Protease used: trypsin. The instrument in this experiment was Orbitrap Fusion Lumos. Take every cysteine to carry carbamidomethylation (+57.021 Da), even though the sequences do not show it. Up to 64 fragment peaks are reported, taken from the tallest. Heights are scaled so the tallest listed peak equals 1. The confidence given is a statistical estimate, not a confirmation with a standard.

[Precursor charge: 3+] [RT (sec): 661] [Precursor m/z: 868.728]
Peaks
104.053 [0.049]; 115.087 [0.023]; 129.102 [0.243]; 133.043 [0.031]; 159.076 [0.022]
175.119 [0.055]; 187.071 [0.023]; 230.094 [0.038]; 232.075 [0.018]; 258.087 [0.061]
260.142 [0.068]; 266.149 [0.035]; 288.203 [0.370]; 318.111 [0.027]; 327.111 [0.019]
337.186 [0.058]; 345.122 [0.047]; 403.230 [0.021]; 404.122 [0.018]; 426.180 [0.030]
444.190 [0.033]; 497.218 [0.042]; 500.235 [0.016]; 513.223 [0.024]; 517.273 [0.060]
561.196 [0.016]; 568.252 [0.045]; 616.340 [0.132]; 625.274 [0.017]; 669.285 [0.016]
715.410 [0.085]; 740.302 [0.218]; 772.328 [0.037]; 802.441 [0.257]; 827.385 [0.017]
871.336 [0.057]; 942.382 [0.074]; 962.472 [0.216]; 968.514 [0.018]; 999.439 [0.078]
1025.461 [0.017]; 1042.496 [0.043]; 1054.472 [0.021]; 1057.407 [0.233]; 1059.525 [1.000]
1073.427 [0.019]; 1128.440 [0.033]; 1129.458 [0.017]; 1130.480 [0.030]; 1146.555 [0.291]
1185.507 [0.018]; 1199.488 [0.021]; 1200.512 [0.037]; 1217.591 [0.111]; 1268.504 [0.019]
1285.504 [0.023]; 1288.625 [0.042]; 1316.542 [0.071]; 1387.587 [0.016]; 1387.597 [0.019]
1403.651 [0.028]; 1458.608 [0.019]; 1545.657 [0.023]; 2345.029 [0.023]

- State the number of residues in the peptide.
  Residues: 25.

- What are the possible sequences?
  MKPPAACAGDMADAASPCSVVNDLR
Confidence: 0.99

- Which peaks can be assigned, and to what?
  y1 +R = 175.119, y2 +L = 288.203, y3 +D = 403.230, y4 +N = 517.273, y5 +V = 616.340, y6 +V = 715.410, y7 +S = 802.441, y8 +C = 962.472, y9 +P = 1059.525, y10 +S = 1146.555, y11 +A = 1217.591, y12 +A = 1288.625, y13 +D = 1403.651, y23 = 2345.029, b2 +MK = 260.142, b8 = 827.385, b10 +GD = 999.439, b11 +M = 1130.480, b13 +AD = 1316.542, b14 +A = 1387.587, b15 +A = 1458.608, b16 +S = 1545.657, y9-NH3 = 1042.496, internal AS = 159.076, internal AD = 187.071, internal AC = 232.075, internal PPA = 266.149, internal DMA = 318.111, internal SPC-H2O = 327.111, internal PPAA = 337.186, internal SPC = 345.122, internal CAGD = 404.122, internal PCSV = 444.190, internal PPAAC = 497.218, internal PPAACA = 568.252, imm. M = 104.053, imm. C(cam) = 133.043

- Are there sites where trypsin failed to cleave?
  Zero.

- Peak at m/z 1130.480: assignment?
  Peak at m/z 1130.480, assigned b11: the first 11 residues (MKPPAACAGDM), charge 1+.

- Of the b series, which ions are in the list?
  b2, b8, b10, b11, b13, b14, b15 and b16.